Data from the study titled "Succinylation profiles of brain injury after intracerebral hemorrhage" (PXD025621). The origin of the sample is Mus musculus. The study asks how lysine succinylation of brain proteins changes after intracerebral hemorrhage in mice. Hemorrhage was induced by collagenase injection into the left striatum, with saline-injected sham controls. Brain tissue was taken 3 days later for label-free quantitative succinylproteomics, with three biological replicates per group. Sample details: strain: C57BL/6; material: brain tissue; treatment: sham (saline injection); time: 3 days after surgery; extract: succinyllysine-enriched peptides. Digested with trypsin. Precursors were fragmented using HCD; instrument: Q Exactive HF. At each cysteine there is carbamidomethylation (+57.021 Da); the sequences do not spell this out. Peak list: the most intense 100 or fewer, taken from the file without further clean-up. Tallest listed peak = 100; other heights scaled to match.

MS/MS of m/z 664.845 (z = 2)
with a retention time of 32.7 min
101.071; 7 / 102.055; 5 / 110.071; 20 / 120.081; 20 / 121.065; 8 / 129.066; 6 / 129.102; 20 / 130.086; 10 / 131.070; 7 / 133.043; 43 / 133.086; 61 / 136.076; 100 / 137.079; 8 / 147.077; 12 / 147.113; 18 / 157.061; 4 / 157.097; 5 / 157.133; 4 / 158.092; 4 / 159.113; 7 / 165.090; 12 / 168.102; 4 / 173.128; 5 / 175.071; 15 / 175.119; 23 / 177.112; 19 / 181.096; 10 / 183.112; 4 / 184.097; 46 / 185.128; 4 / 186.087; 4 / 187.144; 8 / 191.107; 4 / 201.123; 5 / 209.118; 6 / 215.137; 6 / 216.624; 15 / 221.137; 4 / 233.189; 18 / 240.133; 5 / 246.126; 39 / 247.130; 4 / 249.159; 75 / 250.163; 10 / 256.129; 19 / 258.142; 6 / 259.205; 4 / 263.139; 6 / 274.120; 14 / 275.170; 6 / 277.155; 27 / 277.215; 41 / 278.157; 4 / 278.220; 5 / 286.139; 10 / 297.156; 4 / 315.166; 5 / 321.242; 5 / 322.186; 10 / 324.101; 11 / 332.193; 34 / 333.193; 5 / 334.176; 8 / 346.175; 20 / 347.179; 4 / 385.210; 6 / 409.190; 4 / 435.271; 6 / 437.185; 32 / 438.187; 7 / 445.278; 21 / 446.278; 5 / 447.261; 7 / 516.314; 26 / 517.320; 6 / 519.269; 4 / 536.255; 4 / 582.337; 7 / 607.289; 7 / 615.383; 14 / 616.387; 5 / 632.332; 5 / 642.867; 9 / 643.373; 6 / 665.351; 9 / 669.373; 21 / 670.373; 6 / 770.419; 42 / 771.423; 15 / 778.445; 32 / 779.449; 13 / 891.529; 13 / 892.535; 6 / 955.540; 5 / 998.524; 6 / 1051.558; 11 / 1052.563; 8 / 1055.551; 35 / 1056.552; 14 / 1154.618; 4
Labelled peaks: 175.12 y(1) +R, 322.19 y(2) +F, 435.27 y(3) +L, 582.34 y(4) +F, 669.37 y(5) +S, 770.42 y(6) +T, 998.52 y(7) +K(succ), 1055.55 y(8) +G, 1154.62 y(9) +V, 175.07 b(2) +SS, 158.09 y(1)-NH3, 519.27 y(8)-H2O++, 157.06 b(2)-H2O, 256.13 b(3)-H2O, 147.08 a(2), 120.08 F immonium, 670.37 y(5) iso1, 771.42 y(6) iso1, 1056.55 y(8) iso1
Candidates, best first:
- SSVGK(succ)TSFLFR - strong, 90%
Modifications: succinylation on K5
Calculated monoisotopic mass: 1327.6772 Da
Share of listed intensity explained: 19%
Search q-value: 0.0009
Cleavage: one end was not made by the enzyme
Stretches of unproven order: none